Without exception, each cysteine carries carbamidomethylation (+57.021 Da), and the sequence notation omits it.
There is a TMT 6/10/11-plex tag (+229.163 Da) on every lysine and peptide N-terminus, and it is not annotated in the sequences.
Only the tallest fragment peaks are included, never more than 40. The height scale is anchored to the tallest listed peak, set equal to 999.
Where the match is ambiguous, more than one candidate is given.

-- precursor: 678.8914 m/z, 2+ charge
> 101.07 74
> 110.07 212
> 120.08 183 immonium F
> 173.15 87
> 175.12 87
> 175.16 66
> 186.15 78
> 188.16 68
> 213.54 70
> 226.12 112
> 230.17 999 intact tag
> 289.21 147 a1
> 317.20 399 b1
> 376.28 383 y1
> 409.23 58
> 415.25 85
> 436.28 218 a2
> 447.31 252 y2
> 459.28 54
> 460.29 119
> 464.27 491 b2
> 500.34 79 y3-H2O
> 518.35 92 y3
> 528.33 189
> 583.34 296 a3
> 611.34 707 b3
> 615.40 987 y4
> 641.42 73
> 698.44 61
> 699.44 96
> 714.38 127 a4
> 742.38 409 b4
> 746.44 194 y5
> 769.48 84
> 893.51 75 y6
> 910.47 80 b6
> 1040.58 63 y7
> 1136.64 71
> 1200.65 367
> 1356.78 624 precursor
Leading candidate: SFFMPAAK [confident]
Mods: only the fixed ones
Elemental formula: C59[13C]8H103N11[15N]2O14S
Mass error: +0.4 ppm
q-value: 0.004
Species: Homo sapiens
Peptide ends: one end was not made by the enzyme
Stretches of unproven order: none

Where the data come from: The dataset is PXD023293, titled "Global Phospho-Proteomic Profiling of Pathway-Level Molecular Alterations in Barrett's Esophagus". The sample comes from Homo sapiens. Digestion protease: trypsin. MS instrument: Q Exactive HF-X. Where isotope peaks gave a fragment's charge, it was converted to its singly charged m/z.